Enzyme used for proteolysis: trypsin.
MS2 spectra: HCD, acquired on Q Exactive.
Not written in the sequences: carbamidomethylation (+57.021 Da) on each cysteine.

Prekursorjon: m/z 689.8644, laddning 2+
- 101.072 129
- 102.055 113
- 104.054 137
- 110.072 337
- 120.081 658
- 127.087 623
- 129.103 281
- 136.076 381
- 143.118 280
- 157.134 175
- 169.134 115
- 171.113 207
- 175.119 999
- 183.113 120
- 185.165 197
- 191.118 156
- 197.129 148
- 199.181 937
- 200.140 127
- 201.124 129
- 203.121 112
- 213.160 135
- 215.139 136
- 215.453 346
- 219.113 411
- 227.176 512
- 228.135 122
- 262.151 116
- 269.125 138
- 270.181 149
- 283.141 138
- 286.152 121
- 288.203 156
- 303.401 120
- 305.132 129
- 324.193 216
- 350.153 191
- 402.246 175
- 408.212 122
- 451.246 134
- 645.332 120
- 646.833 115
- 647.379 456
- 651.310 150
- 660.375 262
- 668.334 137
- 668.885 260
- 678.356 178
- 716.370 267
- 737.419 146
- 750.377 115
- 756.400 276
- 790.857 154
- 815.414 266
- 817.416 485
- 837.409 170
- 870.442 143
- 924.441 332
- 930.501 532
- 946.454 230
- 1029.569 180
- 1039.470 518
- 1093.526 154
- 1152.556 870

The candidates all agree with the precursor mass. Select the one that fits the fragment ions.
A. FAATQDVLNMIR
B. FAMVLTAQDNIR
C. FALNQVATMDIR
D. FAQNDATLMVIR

It is B, FAMVLTAQDNIR.

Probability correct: 0.99
Peak labels: 175.119: y1; 120.081: immonium F; 930.501: y8; 817.416: y7; 219.113: b2; 716.370: y6; 350.153: b3; 1029.569: y9; 402.246: y3; 288.203: y2; 191.118: a2; 104.054: immonium M; 101.072: immonium Q; 645.332: y5